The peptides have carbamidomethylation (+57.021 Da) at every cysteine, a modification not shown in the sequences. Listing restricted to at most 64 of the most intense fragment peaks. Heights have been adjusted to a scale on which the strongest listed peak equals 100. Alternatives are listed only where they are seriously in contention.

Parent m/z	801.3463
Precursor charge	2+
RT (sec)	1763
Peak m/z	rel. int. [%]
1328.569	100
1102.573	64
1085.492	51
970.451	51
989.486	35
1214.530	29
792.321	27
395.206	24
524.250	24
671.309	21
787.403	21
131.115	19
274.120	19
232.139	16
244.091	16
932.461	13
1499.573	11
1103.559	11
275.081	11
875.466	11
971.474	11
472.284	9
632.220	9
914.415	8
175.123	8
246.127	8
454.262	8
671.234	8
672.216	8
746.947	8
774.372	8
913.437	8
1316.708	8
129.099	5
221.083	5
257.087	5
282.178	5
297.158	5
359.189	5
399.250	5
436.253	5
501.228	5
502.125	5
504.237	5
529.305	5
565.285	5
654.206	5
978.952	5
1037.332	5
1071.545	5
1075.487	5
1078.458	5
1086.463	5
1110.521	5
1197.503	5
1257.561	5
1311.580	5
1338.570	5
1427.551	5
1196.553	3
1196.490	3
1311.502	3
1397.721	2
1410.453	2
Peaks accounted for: y_2 = 232.139; y_3 = 395.206; y_4 = 524.250; y_5 = 671.309; y_7 = 913.437; y_8 = 970.451; y_9 = 1085.492; y_10 = 1214.530; y_11 = 1328.569; b_2 = 274.120; b_9 = 1078.458; b_12 = 1427.551; y_10-NH3 = 1197.503; b_6-H2O = 671.234; a_2 = 246.127; internal NE = 244.091; internal CN = 275.081
Top hit: LCNEDGIEFEYGR
Probability correct: 99%
Modifications: only the fixed ones | Theoretical neutral mass: 1600.6828 Da | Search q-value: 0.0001 | Protein match: UDP-4-keto-6-deoxy-D-glucose 3,5-epimerase/UDP-4-keto-L-rhamnose 4-keto-reductase (CEY00_Acc22397, A0A2R6Q2E2) | Species: Actinidia chinensis | Measured neutral mass: 1600.678 Da

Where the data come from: The sample was taken from Actinidia chinensis. Sample conditions: material: extracellular vesicles from pollen; treatment: germinated pollen; medium: germination medium (10% sucrose, boric acid, calcium nitrate). Digestion of the proteins employed trypsin. The instrument used was TripleTOF 6600.